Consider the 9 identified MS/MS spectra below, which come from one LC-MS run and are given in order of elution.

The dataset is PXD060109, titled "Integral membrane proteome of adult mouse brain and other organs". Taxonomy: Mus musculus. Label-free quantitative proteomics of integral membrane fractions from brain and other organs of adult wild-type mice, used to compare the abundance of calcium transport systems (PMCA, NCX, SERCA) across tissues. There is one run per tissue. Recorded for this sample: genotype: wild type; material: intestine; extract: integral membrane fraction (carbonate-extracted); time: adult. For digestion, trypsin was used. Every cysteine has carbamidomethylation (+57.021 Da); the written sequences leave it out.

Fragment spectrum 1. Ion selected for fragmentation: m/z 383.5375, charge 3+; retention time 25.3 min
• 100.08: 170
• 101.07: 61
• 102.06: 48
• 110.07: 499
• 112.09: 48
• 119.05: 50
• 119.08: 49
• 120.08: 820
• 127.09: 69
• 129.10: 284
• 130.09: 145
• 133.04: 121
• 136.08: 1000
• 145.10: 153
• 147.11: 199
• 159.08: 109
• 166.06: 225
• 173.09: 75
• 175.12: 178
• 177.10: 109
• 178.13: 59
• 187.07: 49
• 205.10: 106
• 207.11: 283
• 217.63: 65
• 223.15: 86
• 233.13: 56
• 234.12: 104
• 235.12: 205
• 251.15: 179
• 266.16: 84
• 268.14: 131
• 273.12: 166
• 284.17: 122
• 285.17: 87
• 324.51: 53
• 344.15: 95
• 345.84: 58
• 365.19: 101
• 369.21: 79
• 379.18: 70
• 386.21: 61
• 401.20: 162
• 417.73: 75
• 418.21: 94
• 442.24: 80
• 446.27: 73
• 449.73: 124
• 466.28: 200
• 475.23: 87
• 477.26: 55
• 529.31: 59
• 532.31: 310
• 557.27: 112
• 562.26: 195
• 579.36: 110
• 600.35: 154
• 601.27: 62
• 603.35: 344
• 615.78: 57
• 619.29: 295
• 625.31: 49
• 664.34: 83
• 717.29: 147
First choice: LHPHAM(ox)ASIR
Confidence in the match: fairly high, 90%
Labelled peaks:
110.07 → immonium H
112.09 → immonium R-NH3
175.12 → y1
223.15 → a2
251.15 → b2
345.84 → y9³⁺
369.21 → y7-CH4SO²⁺
401.20 → y7²⁺
417.73 → y8-CH4SO²⁺
446.27 → y4
449.73 → y8²⁺
529.31 → y5-CH4SO
600.35 → y6-CH4SO
664.34 → y6

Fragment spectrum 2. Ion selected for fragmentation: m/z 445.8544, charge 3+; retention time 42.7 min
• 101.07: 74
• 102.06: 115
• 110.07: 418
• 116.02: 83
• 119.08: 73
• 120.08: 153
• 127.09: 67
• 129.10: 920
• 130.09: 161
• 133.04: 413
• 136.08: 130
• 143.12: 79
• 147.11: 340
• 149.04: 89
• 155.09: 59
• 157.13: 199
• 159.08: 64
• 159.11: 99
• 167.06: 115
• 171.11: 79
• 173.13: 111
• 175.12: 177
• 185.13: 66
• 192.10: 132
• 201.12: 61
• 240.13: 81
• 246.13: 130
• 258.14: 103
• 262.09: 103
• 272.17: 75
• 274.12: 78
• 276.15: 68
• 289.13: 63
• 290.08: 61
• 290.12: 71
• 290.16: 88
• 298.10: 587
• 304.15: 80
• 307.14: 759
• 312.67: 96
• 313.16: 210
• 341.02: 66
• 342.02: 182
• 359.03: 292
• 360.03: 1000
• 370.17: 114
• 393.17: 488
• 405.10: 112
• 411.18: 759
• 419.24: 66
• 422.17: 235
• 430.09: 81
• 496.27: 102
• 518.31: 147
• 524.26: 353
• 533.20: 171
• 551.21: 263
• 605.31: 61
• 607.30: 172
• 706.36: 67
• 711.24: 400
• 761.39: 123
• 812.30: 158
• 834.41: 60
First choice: HCLLTCEDCK
Confidence in the match: high, 99%
Labelled peaks:
102.06 → immonium E
110.07 → immonium H
129.10 → y1-H2O
130.09 → y1-NH3
133.04 → immonium C(cam)
147.11 → y1
246.13 → int(CL-CO)
262.09 → int(TC)
274.12 → int(CL)
289.13 → y2-H2O
290.08 → int(CE)
290.12 → y2-NH3
298.10 → b2
304.15 → b5-H2O²⁺
307.14 → y2
313.16 → b5²⁺
405.10 → int(CED)
411.18 → b3
422.17 → y3
496.27 → a4
524.26 → b4
533.20 → y4-H2O
551.21 → y4
607.30 → b5-H2O
711.24 → y5
812.30 → y6

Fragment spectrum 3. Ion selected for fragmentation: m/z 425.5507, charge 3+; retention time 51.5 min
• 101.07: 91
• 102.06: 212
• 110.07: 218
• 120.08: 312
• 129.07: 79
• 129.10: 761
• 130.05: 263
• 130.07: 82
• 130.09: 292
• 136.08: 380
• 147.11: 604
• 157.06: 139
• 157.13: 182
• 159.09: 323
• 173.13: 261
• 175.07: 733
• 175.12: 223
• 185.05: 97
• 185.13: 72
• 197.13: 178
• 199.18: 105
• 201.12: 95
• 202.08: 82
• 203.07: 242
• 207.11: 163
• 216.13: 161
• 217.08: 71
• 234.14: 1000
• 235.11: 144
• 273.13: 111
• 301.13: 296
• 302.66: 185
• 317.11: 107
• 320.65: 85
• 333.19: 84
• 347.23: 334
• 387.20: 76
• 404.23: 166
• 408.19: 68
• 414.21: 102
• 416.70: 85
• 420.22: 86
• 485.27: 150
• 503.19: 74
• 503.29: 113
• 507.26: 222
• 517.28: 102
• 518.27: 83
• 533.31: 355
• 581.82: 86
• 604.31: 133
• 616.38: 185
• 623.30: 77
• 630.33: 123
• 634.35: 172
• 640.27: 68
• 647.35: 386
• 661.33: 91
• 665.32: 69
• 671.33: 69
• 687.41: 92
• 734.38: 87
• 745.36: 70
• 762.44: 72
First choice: KLQDEGPSSWK
Confidence in the match: high, 99%
Labelled peaks:
101.07 → immonium Q
102.06 → immonium E
129.10 → y1-H2O
130.09 → y1-NH3
147.11 → y1
159.09 → immonium W
302.66 → y5²⁺
333.19 → y2
420.22 → y3
485.27 → b4
507.26 → y4
604.31 → y5
661.33 → y6
671.33 → b6

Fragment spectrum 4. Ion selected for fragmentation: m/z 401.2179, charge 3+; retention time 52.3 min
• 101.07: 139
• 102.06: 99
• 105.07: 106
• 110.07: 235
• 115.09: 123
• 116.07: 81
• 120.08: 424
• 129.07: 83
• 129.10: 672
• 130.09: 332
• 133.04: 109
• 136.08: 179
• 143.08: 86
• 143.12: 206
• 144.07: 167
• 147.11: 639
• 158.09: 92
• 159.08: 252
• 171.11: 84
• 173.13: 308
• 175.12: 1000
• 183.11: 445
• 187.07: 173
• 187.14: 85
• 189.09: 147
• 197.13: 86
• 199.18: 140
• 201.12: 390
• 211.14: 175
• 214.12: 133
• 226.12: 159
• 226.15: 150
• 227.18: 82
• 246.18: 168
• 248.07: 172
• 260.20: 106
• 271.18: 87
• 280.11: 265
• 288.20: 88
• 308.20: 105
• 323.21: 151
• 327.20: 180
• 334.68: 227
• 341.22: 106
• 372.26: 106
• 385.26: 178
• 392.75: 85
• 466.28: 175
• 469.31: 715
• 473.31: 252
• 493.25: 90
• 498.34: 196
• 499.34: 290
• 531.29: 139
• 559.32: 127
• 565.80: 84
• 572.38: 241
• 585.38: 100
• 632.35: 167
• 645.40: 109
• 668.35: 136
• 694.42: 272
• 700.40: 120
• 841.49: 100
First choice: LSCFPQPPKK
Confidence in the match: high, 99%
Labelled peaks:
101.07 → immonium Q
120.08 → immonium F
129.10 → y1-H2O
130.09 → y1-NH3
133.04 → immonium C(cam)
147.11 → y1
173.13 → a2
183.11 → b2-H2O
201.12 → b2
323.21 → int(PPK)
372.26 → y3
469.31 → y4
694.42 → y6
841.49 → y7

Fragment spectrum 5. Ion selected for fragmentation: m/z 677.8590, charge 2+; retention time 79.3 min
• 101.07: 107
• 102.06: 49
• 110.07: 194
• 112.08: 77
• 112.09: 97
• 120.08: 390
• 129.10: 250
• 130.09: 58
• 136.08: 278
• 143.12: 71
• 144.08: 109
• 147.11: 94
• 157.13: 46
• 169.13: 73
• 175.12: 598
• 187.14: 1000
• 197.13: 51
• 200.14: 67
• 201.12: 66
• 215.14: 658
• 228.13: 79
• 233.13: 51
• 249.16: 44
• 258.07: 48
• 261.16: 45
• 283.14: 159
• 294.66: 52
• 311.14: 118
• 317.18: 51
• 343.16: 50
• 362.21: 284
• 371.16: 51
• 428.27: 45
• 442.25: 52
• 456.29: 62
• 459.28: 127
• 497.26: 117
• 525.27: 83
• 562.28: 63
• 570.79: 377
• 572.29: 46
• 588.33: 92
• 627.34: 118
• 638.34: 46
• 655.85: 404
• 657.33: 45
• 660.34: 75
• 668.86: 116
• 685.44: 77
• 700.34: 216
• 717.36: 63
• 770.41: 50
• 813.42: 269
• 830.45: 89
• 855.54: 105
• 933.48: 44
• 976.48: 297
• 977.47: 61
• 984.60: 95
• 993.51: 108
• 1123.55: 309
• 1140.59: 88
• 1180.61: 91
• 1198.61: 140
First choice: TLFYLEEQRR
Confidence in the match: high, 99%
Labelled peaks:
101.07 → immonium Q
102.06 → immonium E
112.09 → immonium R-NH3
120.08 → immonium F
136.08 → immonium Y
175.12 → y1
187.14 → a2
197.13 → b2-H2O
215.14 → b2
261.16 → int(LF)
283.14 → int(FY-CO)
311.14 → int(FY)
362.21 → b3
442.25 → y3-NH3
459.28 → y3
497.26 → y7²⁺
525.27 → b4
562.28 → y8-NH3²⁺
570.79 → y8²⁺
588.33 → y4
627.34 → y9²⁺
668.86 → p-H2O²⁺
700.34 → y5-NH3
717.36 → y5
813.42 → y6-NH3
830.45 → y6
976.48 → y7-NH3
993.51 → y7
1123.55 → y8-NH3
1140.59 → y8
1180.61 → b9

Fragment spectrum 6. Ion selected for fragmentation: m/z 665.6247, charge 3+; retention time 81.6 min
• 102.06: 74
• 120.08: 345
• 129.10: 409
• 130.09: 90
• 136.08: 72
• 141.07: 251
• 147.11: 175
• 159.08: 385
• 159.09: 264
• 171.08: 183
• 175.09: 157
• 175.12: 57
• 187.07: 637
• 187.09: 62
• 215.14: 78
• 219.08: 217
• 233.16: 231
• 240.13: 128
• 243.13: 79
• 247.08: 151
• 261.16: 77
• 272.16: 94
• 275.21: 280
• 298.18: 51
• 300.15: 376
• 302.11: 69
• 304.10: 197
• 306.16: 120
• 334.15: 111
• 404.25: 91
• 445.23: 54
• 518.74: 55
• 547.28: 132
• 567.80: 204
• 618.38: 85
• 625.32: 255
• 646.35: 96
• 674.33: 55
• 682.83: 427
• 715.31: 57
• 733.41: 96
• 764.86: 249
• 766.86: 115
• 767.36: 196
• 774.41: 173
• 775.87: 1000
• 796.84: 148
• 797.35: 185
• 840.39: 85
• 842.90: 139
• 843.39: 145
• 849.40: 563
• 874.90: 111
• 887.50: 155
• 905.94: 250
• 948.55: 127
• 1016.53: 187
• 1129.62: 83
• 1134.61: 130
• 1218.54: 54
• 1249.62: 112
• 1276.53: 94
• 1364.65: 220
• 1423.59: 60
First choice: DMGVYTLDM(ox)TDENYRR
Confidence in the match: fairly high, 90%
Labelled peaks:
102.06 → immonium E
136.08 → immonium Y
175.12 → y1
219.08 → a2
247.08 → b2
304.10 → b3
715.31 → y11²⁺
764.86 → y12-CH4SO²⁺
796.84 → y12²⁺
797.35 → y12²⁺+i
842.90 → y14-CH4SO²⁺
874.90 → y14²⁺
Likely interfering peptide: GELFWDDGESKDTIEKK (3+), giving y1 147.11, b2 187.07, y2 275.21, b3 300.15, y3 404.25, y5 618.38, y6 733.41, y12 1364.65

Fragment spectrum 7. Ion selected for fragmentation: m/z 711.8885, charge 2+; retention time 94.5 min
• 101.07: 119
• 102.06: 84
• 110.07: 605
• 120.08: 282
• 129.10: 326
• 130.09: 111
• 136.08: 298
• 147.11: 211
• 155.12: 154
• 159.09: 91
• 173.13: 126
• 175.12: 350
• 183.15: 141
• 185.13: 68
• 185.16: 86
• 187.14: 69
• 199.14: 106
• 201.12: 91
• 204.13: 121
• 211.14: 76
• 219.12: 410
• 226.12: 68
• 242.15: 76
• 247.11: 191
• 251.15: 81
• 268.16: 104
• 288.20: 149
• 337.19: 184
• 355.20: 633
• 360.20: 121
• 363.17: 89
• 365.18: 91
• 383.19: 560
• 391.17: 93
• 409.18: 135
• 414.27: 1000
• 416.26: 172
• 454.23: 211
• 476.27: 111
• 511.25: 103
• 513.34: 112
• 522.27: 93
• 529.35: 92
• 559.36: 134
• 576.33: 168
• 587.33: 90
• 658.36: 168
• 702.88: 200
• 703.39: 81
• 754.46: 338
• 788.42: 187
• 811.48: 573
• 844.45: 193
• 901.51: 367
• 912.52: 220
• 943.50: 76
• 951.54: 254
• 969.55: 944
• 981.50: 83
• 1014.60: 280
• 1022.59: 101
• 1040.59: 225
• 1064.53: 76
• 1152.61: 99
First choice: (pyro)-QGTLAGTGPQLQLR
Confidence in the match: high, 99%
Labelled peaks:
101.07 → immonium Q
175.12 → y1
242.15 → int(LAG)
288.20 → y2
355.20 → a4
365.18 → b4-H2O
383.19 → b4
416.26 → y3
454.23 → b5
476.27 → y9-H2O²⁺
511.25 → b6
529.35 → y4
702.88 → p-H2O²⁺
754.46 → y6
811.48 → y7
912.52 → y8
951.54 → y9-H2O
969.55 → y9
1040.59 → y10

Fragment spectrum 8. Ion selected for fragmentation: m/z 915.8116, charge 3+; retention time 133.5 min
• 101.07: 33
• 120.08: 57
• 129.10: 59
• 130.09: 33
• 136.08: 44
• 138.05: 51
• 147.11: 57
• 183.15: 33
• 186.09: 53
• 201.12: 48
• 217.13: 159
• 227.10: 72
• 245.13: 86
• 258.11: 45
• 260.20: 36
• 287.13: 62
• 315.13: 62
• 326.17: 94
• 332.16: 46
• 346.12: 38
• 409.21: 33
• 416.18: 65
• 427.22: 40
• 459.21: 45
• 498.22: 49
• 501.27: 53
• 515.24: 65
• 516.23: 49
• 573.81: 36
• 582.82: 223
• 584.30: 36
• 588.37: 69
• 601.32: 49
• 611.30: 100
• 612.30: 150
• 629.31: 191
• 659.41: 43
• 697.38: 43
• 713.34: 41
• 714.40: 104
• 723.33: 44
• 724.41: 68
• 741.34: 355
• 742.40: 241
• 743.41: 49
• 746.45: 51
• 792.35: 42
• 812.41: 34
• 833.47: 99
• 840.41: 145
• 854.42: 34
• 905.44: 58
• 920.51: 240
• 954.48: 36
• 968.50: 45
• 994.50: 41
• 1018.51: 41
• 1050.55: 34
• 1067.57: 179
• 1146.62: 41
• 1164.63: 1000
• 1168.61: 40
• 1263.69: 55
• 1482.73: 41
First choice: LGLSEEIPEVTGQEVPFSSSASQLLK
Confidence in the match: high, 99%
Labelled peaks:
101.07 → immonium Q
120.08 → immonium F
129.10 → y1-H2O
130.09 → y1-NH3
147.11 → y1
186.09 → int(GQ)
201.12 → int(LS)
217.13 → int(PF-CO)
227.10 → int(PE)
245.13 → int(PF)
258.11 → int(QE)
260.20 → y2
287.13 → int(TGQ)
315.13 → int(GQE)
326.17 → int(PEV)
332.16 → int(PFS)
346.12 → int(SEE)
416.18 → int(TGQE)
427.22 → int(PEVT)
459.21 → int(LSEE)
573.81 → y11-H2O²⁺
582.82 → y11²⁺
588.37 → y5
601.32 → a6
611.30 → b6-H2O
612.30 → int(PEVTGQ)
629.31 → b6
659.41 → y6
714.40 → a7
742.40 → b7
746.45 → y7
833.47 → y8
920.51 → y9
968.50 → b9
1050.55 → y10-NH3
1067.57 → b10
1146.62 → y11-H2O
1164.63 → y11
1168.61 → b11
1263.69 → y12
1482.73 → b14

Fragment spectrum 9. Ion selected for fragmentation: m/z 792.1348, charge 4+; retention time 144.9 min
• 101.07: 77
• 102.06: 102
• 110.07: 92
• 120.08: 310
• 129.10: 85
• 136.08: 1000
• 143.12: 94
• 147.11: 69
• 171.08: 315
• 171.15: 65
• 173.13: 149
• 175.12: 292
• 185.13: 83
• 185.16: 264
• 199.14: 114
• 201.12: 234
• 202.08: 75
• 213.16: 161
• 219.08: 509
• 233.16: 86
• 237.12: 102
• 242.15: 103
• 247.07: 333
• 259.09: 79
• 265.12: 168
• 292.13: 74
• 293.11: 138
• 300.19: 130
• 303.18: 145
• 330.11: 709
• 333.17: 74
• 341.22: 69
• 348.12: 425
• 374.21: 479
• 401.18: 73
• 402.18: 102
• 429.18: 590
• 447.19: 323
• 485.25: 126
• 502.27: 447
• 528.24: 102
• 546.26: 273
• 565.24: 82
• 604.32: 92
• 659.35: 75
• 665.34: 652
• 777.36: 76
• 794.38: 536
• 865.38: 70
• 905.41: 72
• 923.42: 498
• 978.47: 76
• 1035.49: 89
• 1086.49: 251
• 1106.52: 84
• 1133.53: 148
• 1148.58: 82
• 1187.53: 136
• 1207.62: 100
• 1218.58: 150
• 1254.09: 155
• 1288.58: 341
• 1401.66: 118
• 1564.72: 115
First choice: DMTVVIAGLSNVYTHYITTYEEYQAQR
Confidence in the match: high, 99%
Labelled peaks:
101.07 → immonium Q
102.06 → immonium E
110.07 → immonium H
136.08 → immonium Y
171.15 → int(VV-CO)
173.13 → int(TV-CO)
175.12 → y1
185.13 → int(IA)
185.16 → int(VI-CO)
199.14 → int(VV)
201.12 → int(TV)
202.08 → int(SN)
213.16 → int(VI)
219.08 → a2
237.12 → int(YT-CO)
242.15 → int(IAG)
247.07 → b2
259.09 → int(EE)
265.12 → int(YT)
292.13 → int(YQ)
293.11 → int(YE)
300.19 → int(TVV)
303.18 → y2
330.11 → b3-H2O
333.17 → y5²⁺
341.22 → int(VIAG)
348.12 → b3
374.21 → y3
402.18 → int(YTH)
429.18 → b4-H2O
447.19 → b4
485.25 → y4-NH3
502.27 → y4
528.24 → b5-H2O
546.26 → b5
565.24 → int(YTHY)
659.35 → b6
665.34 → y5
777.36 → y6-NH3
794.38 → y6
905.41 → y7-H2O
923.42 → y7
1086.49 → y8
1133.53 → y18²⁺
1187.53 → y9
1218.58 → y20²⁺
1254.09 → y21²⁺
1288.58 → y10
1401.66 → y11
1564.72 → y12